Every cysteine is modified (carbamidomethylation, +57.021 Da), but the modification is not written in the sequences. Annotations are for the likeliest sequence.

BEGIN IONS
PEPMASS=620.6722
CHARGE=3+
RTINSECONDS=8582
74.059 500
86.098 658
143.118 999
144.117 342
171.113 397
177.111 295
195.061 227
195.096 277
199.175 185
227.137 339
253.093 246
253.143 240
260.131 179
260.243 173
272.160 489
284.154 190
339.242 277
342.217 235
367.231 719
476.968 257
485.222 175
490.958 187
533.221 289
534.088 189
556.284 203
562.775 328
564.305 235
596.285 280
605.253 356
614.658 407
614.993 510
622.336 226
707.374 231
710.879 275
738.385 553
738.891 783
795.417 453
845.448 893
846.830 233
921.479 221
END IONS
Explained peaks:
556.284 y4
738.385 y13++
845.448 y15++
171.113 b2
272.160 b3
367.231 b4-H2O
143.118 a2
614.993 precursor-NH3+++
253.093 int. HD
74.059 imm(T)
86.098 imm(L/I)
738.891 y13++ isotope
ID: GLTLGDLIGVLHDFFSR
Certainty: 0.90
Runners-up: none close
Elemental formula: C86H134N22O24 | Matched intensity: 49% | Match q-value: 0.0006 | From protein: phenylalanine--tRNA ligase (L484_027440, W9RY38) | Measured neutral mass: 1858.995 Da | Order not fixed by the main ion series: G1-L2, G5-D13, F14-R17

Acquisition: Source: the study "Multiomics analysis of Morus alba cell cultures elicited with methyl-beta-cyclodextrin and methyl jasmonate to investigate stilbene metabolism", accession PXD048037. Sample species: Morus alba. Morus alba cell suspension cultures were elicited with methyl-beta-cyclodextrin plus methyl jasmonate to study stilbene biosynthesis. Elicited and control cultures were sampled over a time course, and label-free proteomics was run at 24, 48 and 72 hours alongside RNA-seq used to reannotate the genome. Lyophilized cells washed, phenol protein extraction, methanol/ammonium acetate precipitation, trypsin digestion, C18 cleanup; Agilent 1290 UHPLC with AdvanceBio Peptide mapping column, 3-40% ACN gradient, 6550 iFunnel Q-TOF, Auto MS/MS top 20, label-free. Sample conditions: material: suspension culture cells; extract: total protein, phenol extraction, tryptic digest. Digest: trypsin. Instrument: 6550 iFunnel Q-TOF LC/MS, CID.